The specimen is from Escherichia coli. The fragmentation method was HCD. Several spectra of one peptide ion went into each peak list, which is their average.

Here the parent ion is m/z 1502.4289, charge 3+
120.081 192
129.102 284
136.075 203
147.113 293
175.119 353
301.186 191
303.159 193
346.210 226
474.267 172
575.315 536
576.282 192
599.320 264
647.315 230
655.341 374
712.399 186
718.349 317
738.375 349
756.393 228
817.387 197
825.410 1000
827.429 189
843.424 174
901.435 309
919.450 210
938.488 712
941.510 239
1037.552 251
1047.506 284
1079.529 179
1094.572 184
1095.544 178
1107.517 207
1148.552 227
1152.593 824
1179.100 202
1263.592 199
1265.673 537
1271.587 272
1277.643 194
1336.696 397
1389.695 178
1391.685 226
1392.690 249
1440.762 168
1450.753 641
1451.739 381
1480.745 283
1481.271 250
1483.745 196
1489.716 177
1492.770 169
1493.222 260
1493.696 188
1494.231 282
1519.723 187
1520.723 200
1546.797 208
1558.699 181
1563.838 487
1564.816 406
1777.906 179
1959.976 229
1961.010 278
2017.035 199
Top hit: AAGIQDVTYQTDQQTLILNTATAYFN[Deamidated]VLNAIDVLSYTQAQK [50%]; alternatively AAGIQDVTYQTDQQTLILNTATAYFNVLN[Deamidated]AIDVLSYTQAQK [35%]; alternatively AAGIQDVTYQTDQQTLILN[Deamidated]TATAYFNVLNAIDVLSYTQAQK [10%]
Source protein: Outer membrane protein TolC (tolC, P02930)
Peak annotations (best match): {"y7": 825.410, "y10": 1152.593, "y8": 938.488, "y13": 1450.753, "y11": 1265.673, "y5": 575.315, "y14": 1563.838, "y14 isotope": 1564.816, "y12": 1336.696, "y13 isotope": 1451.739, "b7": 655.341, "y6": 738.375, "b9-H2O": 901.435, "y1": 147.113, "y1-H2O": 129.102, "b10": 1047.506, "b18 isotope": 1961.010, "y9": 1037.552, "b18": 1959.976, "b8": 756.393, "b11": 1148.552, "y3": 346.210, "b9": 919.450, "y14-NH3": 1546.797, "imm(Y)": 136.075, "b14 isotope": 1520.723, "b12": 1263.592, "imm(F)": 120.081, "b14": 1519.723, "y16": 1777.906, "y4": 474.267}